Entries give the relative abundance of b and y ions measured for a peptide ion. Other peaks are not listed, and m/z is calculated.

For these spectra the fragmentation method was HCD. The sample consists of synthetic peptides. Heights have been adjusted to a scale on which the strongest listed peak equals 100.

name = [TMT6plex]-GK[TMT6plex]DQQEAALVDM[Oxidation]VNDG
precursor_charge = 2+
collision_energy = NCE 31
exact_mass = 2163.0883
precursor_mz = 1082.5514
       M/Z      Abund annotation
--------------------------------
   807.449        100      b11^2
   700.401         70       b9^2
   643.859         59       b8^2
   749.935         45      b10^2
   880.966         36      b12^2
   759.477         21         b3
  1286.710         17         b8
  1399.795         16         b9
  1215.673         13         b7
   930.500         12      b13^2
  1045.035         11      b15^2
  1498.863         11        b10
   987.522          8      b14^2
  1144.636          7         b6
  1015.594          6         b5
   305.109          4         y3
  1613.890          4        b11
   666.240          3         y6
   404.178          2         y4
   765.308          2         y7
   878.392          2         y8
   887.535          2         b4
   644.450          1         b2
//

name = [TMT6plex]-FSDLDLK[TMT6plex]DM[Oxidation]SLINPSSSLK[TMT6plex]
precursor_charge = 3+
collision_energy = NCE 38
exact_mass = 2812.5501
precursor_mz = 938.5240
       M/Z      Abund annotation
--------------------------------
   847.509        100         y6
   696.892         75       b8^2
   376.276         58         y1
   579.298         58         b3
   807.409         52         b5
   961.552         46         y7
   576.392         23         y3
   663.424         22         y4
   377.239         19         b1
   489.360         19         y2
   639.379         14       b7^2
   750.456         14         y5
   813.926         14      b10^2
  1074.636         13         y8
   984.032         12      b13^2
   870.468         11      b11^2
   692.382         10         b4
   464.271          8         b2
   920.493          8         b6
   927.010          7      b12^2
  1187.720          7         y9
   424.258          6       y6^2
  1274.752          5        y10
  1004.082          4      y14^2
  1392.777          4         b8
   770.410          2       b9^2
  1118.137          2      y16^2
  1219.167          2      y18^2
  1219.648          2      b18^2
  1421.787          1        y11
//

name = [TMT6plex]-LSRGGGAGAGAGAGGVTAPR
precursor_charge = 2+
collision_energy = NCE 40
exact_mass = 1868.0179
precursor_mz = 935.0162
       M/Z      Abund annotation
--------------------------------
   663.857        100      b15^2
  1283.645         51        y17
   272.172         41         y2
   175.119         39         y1
   635.347         37      b14^2
   343.254         36         b1
   763.915         35      b17^2
   713.392         34      b16^2
   571.317         31      b12^2
   913.485         31        y11
   606.836         30      b13^2
  1326.708         22        b15
   343.209         19         y3
   785.426         18         y9
  1694.914         16        b19
   430.286         15         b2
   586.387         14         b3
   856.464         14        y10
   542.807         12      b11^2
  1041.544         12        y13
  1226.624         12        y16
   799.434         11      b18^2
  1169.602         11        y15
  1141.628         10        b12
   984.522          9        y12
  1112.581          9        y14
   444.257          8         y4
   507.288          8      b10^2
  1084.606          8        b11
  1269.686          8        b14
   657.368          7         y7
  1526.824          7        b17
   728.405          6         y8
   885.510          6         b8
  1013.569          6        b10
  1212.665          6        b13
   956.547          5         b9
  1597.861          5        b18
   720.377          4      y18^2
   828.489          4         b7
  1425.776          4        b16
   600.346          3         y6
//

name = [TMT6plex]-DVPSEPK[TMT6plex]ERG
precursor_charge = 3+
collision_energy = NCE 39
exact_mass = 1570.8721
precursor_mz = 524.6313
       M/Z      Abund annotation
--------------------------------
   408.250        100       y5^2
   345.197         83         b1
   444.266         65         b2
   564.814         65       y8^2
   614.348         47       y9^2
   757.393         29         b5
   628.350         21         b4
   232.140         19         y2
  1128.621         12         y8
   606.355         11       b7^2
   670.877         11       b8^2
   815.494         10         y5
   472.772          5       y6^2
  1031.568          4         y7
//

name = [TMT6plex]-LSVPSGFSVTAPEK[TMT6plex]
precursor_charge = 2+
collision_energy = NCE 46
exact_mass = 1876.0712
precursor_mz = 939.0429
       M/Z      Abund annotation
--------------------------------
   430.286        100         b2
   343.254         69         b1
   376.276         29         y1
   602.371         28         y3
   529.355         21         b3
   673.408          6         y4
   505.318          5         y2
   770.461          4         b6
   774.456          3         y5
   713.440          2         b5
   917.529          2         b7
  1004.561          2         b8
//

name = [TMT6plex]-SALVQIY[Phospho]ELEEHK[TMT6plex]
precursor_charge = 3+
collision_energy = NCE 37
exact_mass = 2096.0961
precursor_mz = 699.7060
       M/Z      Abund annotation
--------------------------------
   728.450        100         b5
   376.276         93         y1
   600.392         80         b4
   513.335         61         y2
   501.323         60         b3
   257.171         40       y2^2
   771.420         38         y4
   841.534         35         b6
   642.377         32         y3
  1213.607         18         b8
   884.504         17         y5
   388.239         16         b2
   442.756         15       y5^2
  1084.564         12         b7
   628.792         10       y7^2
   321.692          9       y3^2
   317.202          8         b1
   386.214          8       y4^2
  1013.547          8         y6
  1256.576          7         y7
   507.277          4       y6^2
//

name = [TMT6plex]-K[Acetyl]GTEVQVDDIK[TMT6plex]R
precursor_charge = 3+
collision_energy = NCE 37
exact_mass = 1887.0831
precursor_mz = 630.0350
       M/Z      Abund annotation
--------------------------------
   323.234        100       y3^2
   380.748         90       y4^2
   687.387         88         b4
   175.119         55         y1
   786.456         43         b5
   400.276         37         b1
   857.493         31      b11^2
   744.915         26      y11^2
   914.514         26         b6
   558.345         23         b3
   601.359         19       y8^2
  1128.610         18         b8
   760.488         17         y4
   875.515         15         y5
   457.297         13         b2
   645.461         12         y3
   974.583         12         y6
  1243.637         12         b9
   438.261          9       y5^2
  1102.642          6         y7
   266.692          5       y2^2
   487.795          5       y6^2
   279.676          4       b3^2
//

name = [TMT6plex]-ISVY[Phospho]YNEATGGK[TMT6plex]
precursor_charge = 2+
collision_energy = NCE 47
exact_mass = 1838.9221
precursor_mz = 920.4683
       M/Z      Abund annotation
--------------------------------
   430.286        100         b2
   343.254         84         b1
   529.355         34         b3
   490.319         29         y3
   376.276         20         y1
   591.366         20         y4
   433.297         17         y2
   662.403         13         y5
   772.384          9         b4
   791.446          4         y6
   905.489          4         y7
  1049.491          3         b6
   935.448          2         b5
  1068.552          1         y8
  1178.533          1         b7
//

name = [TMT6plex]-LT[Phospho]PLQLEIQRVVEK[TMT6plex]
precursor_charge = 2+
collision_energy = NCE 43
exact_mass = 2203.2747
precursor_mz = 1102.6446
       M/Z      Abund annotation
--------------------------------
   343.254        100         b1
   376.276         69         y1
  1681.021         61        y12
   505.318         32         y2
   841.014         31      y12^2
   604.387         26         y3
  1100.699         23         y7
   703.455         18         y4
  1342.826         14         y9
   859.556         11         y5
  1470.884          9        y10
  1583.968          9        y11
//

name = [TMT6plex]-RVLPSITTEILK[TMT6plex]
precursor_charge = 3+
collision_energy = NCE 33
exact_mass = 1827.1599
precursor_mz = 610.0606
       M/Z      Abund annotation
--------------------------------
   613.869        100       b9^2
   489.360         87         y2
   376.276         51         y1
   602.444         47         y3
   498.824         37       b7^2
   670.411         35      b10^2
   549.348         27       b8^2
   731.486         22         y4
   832.534         21         y5
   448.300         16       b6^2
   391.758         12       b5^2
   726.953         10      b11^2
   895.593         10         b6
   933.582          9         y6
   782.509          7         b5
  1226.731          7         b9
   996.640          5         b7
   299.716          4       b3^2
  1097.688          3         b8
   245.184          2       y2^2
   301.726          2       y3^2
   348.242          2       b4^2
  1339.815          2        b10
//

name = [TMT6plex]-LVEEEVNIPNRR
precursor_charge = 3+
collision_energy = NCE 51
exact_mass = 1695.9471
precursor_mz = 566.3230
       M/Z      Abund annotation
--------------------------------
   343.254        100         b1
   571.365         99         b3
   175.119         98         y1
   700.408         84         b4
   442.323         77         b2
   829.450         47         b5
   542.316         12         y4
   385.225         11       y6^2
   271.662         10       y4^2
   331.220          3         y2
   928.519          3         b6
   328.204          2       y5^2
   434.759          2       y7^2
   445.263          2         y3
   769.443          2         y6
   166.114          1       y2^2
   655.400          1         y5
   997.554          1         y8
  1042.562          1         b7
//

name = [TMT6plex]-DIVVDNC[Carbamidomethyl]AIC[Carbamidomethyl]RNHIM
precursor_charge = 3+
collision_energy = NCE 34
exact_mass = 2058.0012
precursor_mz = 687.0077
       M/Z      Abund annotation
--------------------------------
   830.411        100      b12^2
   557.350         72         b3
   771.445         54         b5
   898.940         51      b13^2
   656.418         42         b4
   458.281         40         b2
   345.197         35         b1
   773.389         18      b11^2
   943.460         15         y7
   263.142         12         y2
  1014.497         12         y8
   150.058         10         y1
  1116.556          8         b8
   400.201          4         y3
   670.345          4         y5
  1045.519          4         b7
   472.234          3       y7^2
//

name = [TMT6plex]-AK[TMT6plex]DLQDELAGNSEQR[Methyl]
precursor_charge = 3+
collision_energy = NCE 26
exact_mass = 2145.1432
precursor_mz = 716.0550
       M/Z      Abund annotation
--------------------------------
   565.335        100       b6^2
   387.250         83       b3^2
   686.398         75       b8^2
   721.916         64       b9^2
   915.486         60      b13^2
   317.193         45         y2
   629.856         45       b7^2
  1017.496         29         y9
   704.332         28         y6
   775.369         27         y7
   507.821         25       b5^2
  1373.666         17        y12
   750.427         13      b10^2
   888.453         13         y8
   807.449         11      b11^2
   443.792         10       b4^2
   979.515         10      b14^2
  1132.523          9        y10
   189.135          8         y1
   533.268          5         y4
   329.736          3       b2^2
//